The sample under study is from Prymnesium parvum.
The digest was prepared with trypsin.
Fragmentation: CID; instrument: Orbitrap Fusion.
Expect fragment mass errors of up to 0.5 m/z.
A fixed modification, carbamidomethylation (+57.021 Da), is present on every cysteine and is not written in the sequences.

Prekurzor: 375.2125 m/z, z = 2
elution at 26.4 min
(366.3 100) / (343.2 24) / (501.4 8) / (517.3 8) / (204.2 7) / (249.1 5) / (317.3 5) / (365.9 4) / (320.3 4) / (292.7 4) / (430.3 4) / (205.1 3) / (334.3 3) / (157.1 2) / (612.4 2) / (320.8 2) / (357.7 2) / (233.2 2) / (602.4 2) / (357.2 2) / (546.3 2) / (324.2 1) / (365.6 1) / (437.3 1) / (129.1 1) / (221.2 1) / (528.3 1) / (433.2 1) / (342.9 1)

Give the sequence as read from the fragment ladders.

For precursor m/z 375.2125 and charge 2+: neutral mass 748.410 Da.

Series: y; read from: C-terminus; start: water plus a proton (19.018):
y2 204.2: +185.2 = a mass that would fit A + N, or G + K/Q
y3 317.3: +113.1 = L/I
y4 430.3: +113.0 = L/I
y5 501.4: +71.1 = A
y6 602.4: +101.0 = T
From the last y ion to the whole peptide (MH+): 147.0 = a gap consistent with F, or M(+15.99)

The b series is read from the N-terminus and starts from a proton (1.007):
b2 249.1: +248.1 = a mass that would fit F + T, or M(+15.99) + T
b3 320.3: +71.2 = A
b5 546.3: +226.0 = a mass that would fit E + P, or L/I + L/I
From the final b ion to the whole peptide (MH+ minus water): 185.1 = a mass that would fit A + N, or G + K/Q

These steps get as far as [147.0 Da]TALL[185.2 Da], leaving the gaps open. Each L may be isoleucine.

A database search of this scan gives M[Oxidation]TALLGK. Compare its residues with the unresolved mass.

Gap 147.0 -> M[Oxidation] (147.035)
Gap 185.2 -> GK (185.116)
Whole peptide: calculated 748.415 Da, measured 748.410.

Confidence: 99%
Peak annotations: 204.2 y(2), 317.3 y(3), 430.3 y(4), 501.4 y(5), 602.4 y(6), 249.1 b(2), 320.3 b(3), 546.3 b(5), 528.3 b(5)-H2O, 221.2 a(2), 366.3 parent-H2O^2+